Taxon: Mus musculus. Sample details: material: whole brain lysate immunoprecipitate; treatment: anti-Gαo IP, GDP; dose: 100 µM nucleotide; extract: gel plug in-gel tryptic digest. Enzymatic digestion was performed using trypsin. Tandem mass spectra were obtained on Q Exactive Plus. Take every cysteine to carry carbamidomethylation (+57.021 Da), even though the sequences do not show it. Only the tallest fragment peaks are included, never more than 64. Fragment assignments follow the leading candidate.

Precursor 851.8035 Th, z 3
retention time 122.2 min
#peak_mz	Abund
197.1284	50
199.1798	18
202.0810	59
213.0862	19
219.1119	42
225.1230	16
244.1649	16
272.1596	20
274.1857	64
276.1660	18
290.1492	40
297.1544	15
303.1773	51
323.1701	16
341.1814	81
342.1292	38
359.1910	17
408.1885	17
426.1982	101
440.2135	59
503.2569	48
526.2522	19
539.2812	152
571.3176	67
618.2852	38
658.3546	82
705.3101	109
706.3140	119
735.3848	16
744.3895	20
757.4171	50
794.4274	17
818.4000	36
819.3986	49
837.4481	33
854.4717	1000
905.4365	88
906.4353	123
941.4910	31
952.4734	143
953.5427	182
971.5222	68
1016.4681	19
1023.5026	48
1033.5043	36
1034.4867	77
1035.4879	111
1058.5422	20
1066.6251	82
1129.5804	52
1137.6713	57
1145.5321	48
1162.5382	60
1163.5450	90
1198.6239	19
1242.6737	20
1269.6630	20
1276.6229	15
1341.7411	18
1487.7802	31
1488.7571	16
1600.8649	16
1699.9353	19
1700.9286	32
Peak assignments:
854.4717 y8
953.5427 y9
658.3546 y6
1066.6251 y10
341.1814 b4-H2O
571.3176 y5
274.1857 y2
1137.6713 y11
197.1284 internal-VP
757.4171 y7
219.1119 internal-AF
290.1492 internal-AFA
837.4481 y8-NH3
1700.9286 b16 isotope
1487.7802 b14
941.4910 b9
744.3895 b14(2+)
272.1596 b3
1269.6630 b12
1198.6239 b11
1699.9353 b16
359.1910 b4
244.1649 a3
1600.8649 b15
735.3848 b14-H2O(2+)
Top hit: IGTSPLKEDKEAFAIVPVSPAEVR
Conf.: almost certain, 99%
Chemical formula: C115H189N29O36
Explained intensity: 50%
Backbone bonds with an ion: 13 of 23
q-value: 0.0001
From protein: Inositol 1,4,5-trisphosphate-gated calcium channel ITPR1 (Itpr1, P11881)
Protein positions: 418-441
Protein's organism: Mus musculus
Measured neutral mass: 2552.389 Da